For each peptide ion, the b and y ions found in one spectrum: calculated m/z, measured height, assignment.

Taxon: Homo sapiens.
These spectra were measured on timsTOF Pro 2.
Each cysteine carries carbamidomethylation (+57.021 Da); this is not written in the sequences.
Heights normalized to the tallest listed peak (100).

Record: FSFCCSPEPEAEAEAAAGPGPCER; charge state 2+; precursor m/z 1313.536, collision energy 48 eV
542.21 = 14 "b4", 715.32 = 34 "y6", 772.34 = 32 "y7", 789.27 = 53 "b6", 843.38 = 77 "y8", 1015.36 = 17 "b8", 1114.49 = 65 "y11", 1185.53 = 31 "y12", 1241.46 = 29 "b10", 1312.50 = 100 "b11"
1314.57 = 14 "y13", 1611.71 = 29 "y16", 1641.62 = 16 "b14"

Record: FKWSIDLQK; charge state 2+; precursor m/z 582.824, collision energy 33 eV
275.17 = 73 "y2", 388.26 = 37 "y3", 462.25 = 74 "b3", 503.28 = 78 "y4", 549.28 = 90 "b4", 616.37 = 29 "y5", 662.37 = 28 "b5", 703.40 = 64 "y6", 777.39 = 27 "b6", 889.48 = 100 "y7"
890.48 = 88 "b7", 1017.57 = 15 "y8"

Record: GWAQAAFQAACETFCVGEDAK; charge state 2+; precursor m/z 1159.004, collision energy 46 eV
462.22 = 70 "y4", 514.24 = 100 "b5", 519.24 = 70 "y5", 585.28 = 73 "b6", 618.31 = 95 "y6", 732.35 = 45 "b7", 931.44 = 45 "b9", 1002.48 = 33 "b10", 1026.46 = 63 "y9", 1162.51 = 17 "b11"
1315.53 = 78 "y11", 1386.57 = 22 "y12", 1392.60 = 18 "b13", 1585.66 = 18 "y14"

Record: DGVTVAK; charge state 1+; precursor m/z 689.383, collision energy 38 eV
373.17 = 100 "b4", 418.27 = 38 "y4", 517.33 = 49 "y5", 543.28 = 20 "b6", 574.36 = 91 "y6"

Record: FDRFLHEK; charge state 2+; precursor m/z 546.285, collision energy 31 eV
276.16 = 41 "y2", 413.21 = 23 "y3", 419.20 = 100 "b3", 526.30 = 7 "y4", 566.27 = 11 "b4", 673.37 = 6 "y5", 679.36 = 54 "b5", 816.42 = 31 "b6", 829.47 = 12 "y6", 945.46 = 5 "b7"

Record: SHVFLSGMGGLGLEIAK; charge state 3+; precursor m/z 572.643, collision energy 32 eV
218.15 = 21 "y2", 324.17 = 11 "b3", 331.23 = 21 "y3", 460.28 = 19 "y4", 471.24 = 40 "b4", 573.36 = 100 "y5", 584.32 = 48 "b5", 630.38 = 72 "y6", 728.37 = 40 "b7", 743.47 = 48 "y7"
800.49 = 36 "y8", 857.51 = 52 "y9", 859.41 = 19 "b8", 973.46 = 18 "b10"